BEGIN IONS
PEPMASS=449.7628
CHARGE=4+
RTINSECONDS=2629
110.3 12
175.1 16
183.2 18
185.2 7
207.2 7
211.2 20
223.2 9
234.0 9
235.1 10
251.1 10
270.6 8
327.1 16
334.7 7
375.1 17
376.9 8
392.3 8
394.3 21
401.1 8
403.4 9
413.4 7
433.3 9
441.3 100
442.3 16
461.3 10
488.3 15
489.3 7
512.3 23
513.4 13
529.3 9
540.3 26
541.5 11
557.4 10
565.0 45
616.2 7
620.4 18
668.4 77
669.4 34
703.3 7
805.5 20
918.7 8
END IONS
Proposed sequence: RGINVQPIIHPAVPER (very high, 99%)
Modifications: none
Explained intensity: 58%
Protein's organism: Methylorubrum extorquens
Precursor neutral mass: 1795.022 Da
Order not fixed by the main ion series: R1-I3, Q6-I8, H10-A12, P14-E15
Marked peaks:
441.3,b4
668.4,y6 or b6
565.0,y10^2 or b10^2
540.3,b5
512.3,a5
805.5,y7
175.1,y1
327.1,b3
442.3,b4 isotope
110.3,immonium H
541.5,b5 isotope
433.3,b12^3
403.4,y7^2 or b11-18^3
401.1,y3
918.7,y8
270.6,b5^2

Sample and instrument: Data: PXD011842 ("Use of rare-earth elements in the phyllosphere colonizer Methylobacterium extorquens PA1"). The biological source of the sample is Methylorubrum extorquens PA1. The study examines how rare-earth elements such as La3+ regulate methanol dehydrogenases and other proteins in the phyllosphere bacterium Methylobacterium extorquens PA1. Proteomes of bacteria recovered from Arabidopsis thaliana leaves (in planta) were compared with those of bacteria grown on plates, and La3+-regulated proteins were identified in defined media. Sample conditions: strain: PA1; material: bacterial cells. The sample was digested using trypsin. Fragment spectra were generated by HCD and measured on Orbitrap Fusion. MS2 resolution: low (0.5 m/z tolerance).